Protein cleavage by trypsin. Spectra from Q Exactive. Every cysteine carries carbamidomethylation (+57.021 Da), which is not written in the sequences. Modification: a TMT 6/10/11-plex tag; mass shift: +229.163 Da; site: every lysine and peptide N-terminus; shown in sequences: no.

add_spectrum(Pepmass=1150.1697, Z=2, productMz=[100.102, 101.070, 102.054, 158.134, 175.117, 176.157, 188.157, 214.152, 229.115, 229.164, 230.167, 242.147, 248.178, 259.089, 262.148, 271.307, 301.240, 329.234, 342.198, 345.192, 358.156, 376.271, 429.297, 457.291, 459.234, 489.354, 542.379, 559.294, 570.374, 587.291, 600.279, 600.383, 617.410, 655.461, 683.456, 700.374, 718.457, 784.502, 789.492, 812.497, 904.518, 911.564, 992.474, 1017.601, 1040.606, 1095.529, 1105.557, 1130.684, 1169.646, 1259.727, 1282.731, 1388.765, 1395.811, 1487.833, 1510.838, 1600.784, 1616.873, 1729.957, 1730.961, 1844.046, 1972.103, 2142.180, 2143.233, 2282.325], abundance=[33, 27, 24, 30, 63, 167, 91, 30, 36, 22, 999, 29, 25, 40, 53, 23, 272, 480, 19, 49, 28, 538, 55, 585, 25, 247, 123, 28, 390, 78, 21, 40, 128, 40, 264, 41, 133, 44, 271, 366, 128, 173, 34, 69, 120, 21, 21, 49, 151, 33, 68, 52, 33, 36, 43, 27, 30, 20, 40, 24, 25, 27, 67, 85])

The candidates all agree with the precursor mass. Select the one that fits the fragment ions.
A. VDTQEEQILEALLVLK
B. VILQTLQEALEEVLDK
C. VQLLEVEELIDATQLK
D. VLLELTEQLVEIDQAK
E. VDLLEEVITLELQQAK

C. Series b and y, matched ions: 3 for A, 5 for B, 24 for C, 2 for D and 2 for E.

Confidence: 99%
Marked peaks: 101.070 imm. Q, 102.054 imm. E, 214.152 int(QL-CO), 229.115 int(EV), 230.167 whole tag, 242.147 int(QL), 259.089 int(EE), 301.240 a1, 329.234 b1, 342.198 int(LEV), 358.156 int(EVE), 376.271 y1, 429.297 a2, 457.291 b2, 489.354 y2, 542.379 a3, 570.374 b3, 600.383 y3-NH3, 617.410 y3, 655.461 a4, 683.456 b4, 718.457 y4, 784.502 a5, 789.492 y5, 812.497 b5, 904.518 y6, 911.564 b6, 1017.601 y7, 1040.606 b7, 1130.684 y8, 1169.646 b8, 1259.727 y9, 1282.731 b9, 1388.765 y10, 1395.811 b10, 1487.833 y11, 1510.838 b11, 1616.873 y12, 1729.957 y13, 1730.961 y13 isotope